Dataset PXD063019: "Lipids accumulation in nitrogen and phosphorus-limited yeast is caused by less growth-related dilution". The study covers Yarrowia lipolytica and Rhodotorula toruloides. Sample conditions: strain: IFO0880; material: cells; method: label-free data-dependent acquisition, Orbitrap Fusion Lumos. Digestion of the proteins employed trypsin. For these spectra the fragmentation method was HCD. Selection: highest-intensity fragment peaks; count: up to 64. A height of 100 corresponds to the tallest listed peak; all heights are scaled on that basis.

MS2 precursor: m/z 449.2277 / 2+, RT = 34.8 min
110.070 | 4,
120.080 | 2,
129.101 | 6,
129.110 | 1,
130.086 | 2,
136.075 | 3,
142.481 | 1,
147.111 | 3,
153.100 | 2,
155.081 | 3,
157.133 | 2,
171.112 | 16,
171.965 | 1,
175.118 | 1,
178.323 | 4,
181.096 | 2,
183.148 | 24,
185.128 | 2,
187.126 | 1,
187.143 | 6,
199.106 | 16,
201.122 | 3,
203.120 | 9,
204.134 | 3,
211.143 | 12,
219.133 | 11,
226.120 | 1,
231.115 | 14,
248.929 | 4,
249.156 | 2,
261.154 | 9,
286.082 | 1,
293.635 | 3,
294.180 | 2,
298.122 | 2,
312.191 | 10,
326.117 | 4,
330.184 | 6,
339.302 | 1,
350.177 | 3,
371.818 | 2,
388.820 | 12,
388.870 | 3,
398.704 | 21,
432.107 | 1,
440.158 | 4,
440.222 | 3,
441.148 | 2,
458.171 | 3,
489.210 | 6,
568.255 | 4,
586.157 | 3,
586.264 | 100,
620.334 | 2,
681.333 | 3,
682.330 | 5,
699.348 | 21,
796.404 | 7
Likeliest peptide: TPIPC(+125.05)NK [99%]
Mods: N-ethylmaleimide on C5; Chemical formula: C39H64N10O12S; Monoisotopic mass: 896.4426 Da; Error: -1.9 ppm; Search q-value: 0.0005; Observed mass: 896.441 Da; Peptide ends: one end was not made by the enzyme; Order not shown by the fragments: none
Explained peaks:
m/z 147.111: y1
m/z 261.154: y2
m/z 489.210: y3
m/z 586.264: y4
m/z 293.635: y4++
m/z 699.348: y5
m/z 350.177: y5++
m/z 796.404: y6
m/z 398.704: y6++
m/z 199.106: b2
m/z 312.191: b3
m/z 129.101: y1-H2O
m/z 130.086: y1-NH3
m/z 568.255: y4-H2O
m/z 181.096: b2-H2O
m/z 294.180: b3-H2O
m/z 171.112: a2
m/z 440.222: precursor-H2O++
m/z 183.148: internal-PI-CO
m/z 211.143: internal-PI
m/z 298.122: internal-PC(+125.05)-CO
m/z 326.117: internal-PC(+125.05)
m/z 440.158: internal-PC(+125.05)N